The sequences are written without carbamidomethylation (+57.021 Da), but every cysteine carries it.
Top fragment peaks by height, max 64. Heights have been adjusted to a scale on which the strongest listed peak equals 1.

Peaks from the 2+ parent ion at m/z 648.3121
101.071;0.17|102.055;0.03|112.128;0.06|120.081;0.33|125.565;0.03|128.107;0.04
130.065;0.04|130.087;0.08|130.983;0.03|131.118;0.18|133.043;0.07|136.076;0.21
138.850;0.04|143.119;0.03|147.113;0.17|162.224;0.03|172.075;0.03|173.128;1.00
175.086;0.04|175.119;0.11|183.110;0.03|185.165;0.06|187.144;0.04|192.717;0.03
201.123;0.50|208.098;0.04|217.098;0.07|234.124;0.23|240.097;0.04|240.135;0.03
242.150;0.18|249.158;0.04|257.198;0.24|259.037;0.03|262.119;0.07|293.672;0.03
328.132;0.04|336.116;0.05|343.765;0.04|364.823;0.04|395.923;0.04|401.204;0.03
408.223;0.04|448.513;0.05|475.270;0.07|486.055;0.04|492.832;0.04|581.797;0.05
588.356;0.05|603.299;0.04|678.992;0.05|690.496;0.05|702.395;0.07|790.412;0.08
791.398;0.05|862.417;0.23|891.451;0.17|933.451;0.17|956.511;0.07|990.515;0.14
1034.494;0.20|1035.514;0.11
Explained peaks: 175.119 [y1 +R] | 475.270 [y4 +SVN] | 588.356 [y5 +L] | 702.395 [y6 +N] | 862.417 [y7 +C] | 933.451 [y8 +A] | 1034.494 [y9 +T] | 262.119 [b2 +NF] | 234.124 [a2] | 120.081 [F immonium] | 133.043 [C(cam) immonium]
Proposed peptide: NFTACNLSVNR, 0.99
Intensity explained: 25%
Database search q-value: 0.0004
Source protein: histidine kinase (TPE_2588, S5ZX85)
Observed mass: 1294.610 Da
Stretches of unproven order: N1-F2, S8-N10

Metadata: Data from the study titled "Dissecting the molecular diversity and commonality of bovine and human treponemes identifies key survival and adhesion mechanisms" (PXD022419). Recorded for this sample: organism: Treponema pedis; material: cell pellet. The protease used was trypsin. Data were collected on Q Exactive.